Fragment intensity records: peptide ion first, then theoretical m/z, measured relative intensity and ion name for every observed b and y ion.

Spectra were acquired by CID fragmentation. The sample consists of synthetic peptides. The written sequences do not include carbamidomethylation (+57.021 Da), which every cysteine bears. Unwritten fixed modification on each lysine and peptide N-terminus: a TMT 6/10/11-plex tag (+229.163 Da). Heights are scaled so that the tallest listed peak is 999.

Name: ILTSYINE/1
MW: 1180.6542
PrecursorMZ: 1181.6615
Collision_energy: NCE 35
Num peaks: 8
343.254 40 b1+
456.338 150 b2+
557.386 190 b3+
644.418 270 b4+
807.481 699 b5+
839.415 30 y7+
920.565 999 b6+
1034.608 500 b7+

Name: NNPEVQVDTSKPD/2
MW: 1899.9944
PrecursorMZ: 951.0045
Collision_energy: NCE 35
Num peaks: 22
344.213 60 b1+
458.256 130 b2+
555.309 20 b3+
588.355 20 y3+
675.387 40 y4+
684.351 170 b4+
776.435 360 y5+
783.420 160 b5+
835.959 999 b11++
884.486 70 b12++
891.462 110 y6+
911.478 140 b6+
990.531 80 y7+
1010.547 90 b7+
1118.589 90 y8+
1125.574 350 b8+
1217.657 90 y9+
1226.621 20 b9+
1313.653 40 b10+
1346.700 10 y10+
1443.753 160 y11+
1557.796 30 y12+

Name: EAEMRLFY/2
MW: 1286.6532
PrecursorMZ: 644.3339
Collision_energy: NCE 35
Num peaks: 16
329.150 70 y2+
359.213 160 b1+
423.721 480 b5++
429.713 10 y6++
430.250 110 b2+
480.263 300 b6++
553.797 999 b7++
559.292 939 b3+
598.335 30 y4+
690.333 80 b4+
729.375 729 y5+
846.434 30 b5+
858.418 50 y6+
929.455 190 y7+
959.518 20 b6+
1106.587 10 b7+

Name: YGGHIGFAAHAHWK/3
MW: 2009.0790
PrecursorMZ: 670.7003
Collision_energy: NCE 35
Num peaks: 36
322.671 20 b4++
350.211 20 y3++
376.276 180 y1+
385.729 20 y4++
393.234 10 b1+
407.724 30 b6++
454.259 60 y5++
481.258 40 b7++
489.777 70 y6++
507.276 20 b3+
516.777 130 b8++
525.296 20 y7++
552.295 130 b9++
562.355 250 y2+
598.830 60 y8++
620.825 190 b10++
627.341 50 y9++
644.335 999 b4+
656.343 170 b11++
683.883 10 y10++
699.414 210 y3+
724.873 110 b12++
752.412 30 y11++
757.419 40 b5+
770.451 120 y4+
780.923 10 y12++
809.434 40 y13++
814.441 20 b6+
817.913 60 b13++
907.510 70 y5+
961.509 20 b7+
978.547 20 y6+
1032.546 40 b8+
1049.584 10 y7+
1103.583 70 b9+
1311.680 10 b11+

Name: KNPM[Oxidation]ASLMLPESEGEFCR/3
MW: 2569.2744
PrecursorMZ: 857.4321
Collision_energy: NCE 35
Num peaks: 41
351.239 35 b2++
399.166 18 y6++
399.766 18 b3++
473.283 53 b4++
482.218 53 y3+
508.802 70 b5++
552.318 158 b6++
555.730 88 y9++
587.428 53 b1+
608.860 350 b7++
611.261 35 y4+
612.272 53 y10++
668.282 158 y5+
674.380 666 b8++
677.792 18 y11++
701.471 70 b2+
730.922 701 b9++
734.334 53 y12++
777.850 35 y13++
779.448 53 b10++
797.325 105 y6+
798.524 88 b3+
813.369 88 y14++
843.970 70 b11++
884.357 158 y7+
886.886 18 y15++
887.486 18 b12++
935.413 18 y16++
952.007 70 b13++
1013.399 88 y8+
1045.039 35 b15++
1110.452 999 y9+
1118.573 18 b16++
1198.589 53 b17++
1223.536 175 y10+
1347.753 35 b8+
1354.577 140 y11+
1460.837 53 b9+
1467.661 35 y12+
1554.693 53 y13+
1557.890 35 b10+

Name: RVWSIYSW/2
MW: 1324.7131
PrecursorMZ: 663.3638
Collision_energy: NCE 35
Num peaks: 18
205.097 152 y1+
292.129 391 y2+
379.729 510 b4++
386.271 119 b1+
436.271 391 b5++
455.193 98 y3+
485.340 348 b2+
517.803 782 b6++
561.319 999 b7++
568.277 185 y4+
655.309 652 y5+
671.419 76 b3+
758.451 206 b4+
841.388 54 y6+
871.535 532 b5+
940.456 11 y7+
1034.599 543 b6+
1121.630 250 b7+

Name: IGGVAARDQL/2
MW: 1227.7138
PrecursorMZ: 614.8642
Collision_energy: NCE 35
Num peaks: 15
343.254 196 b1+
400.276 78 b2+
427.774 157 b7++
457.297 98 b3+
485.288 999 b8++
531.289 20 y4+
549.317 313 b9++
556.366 294 b4+
602.326 59 y5+
627.403 353 b5+
673.363 137 y6+
698.440 255 b6+
772.431 39 y7+
829.453 137 y8+
886.474 842 y9+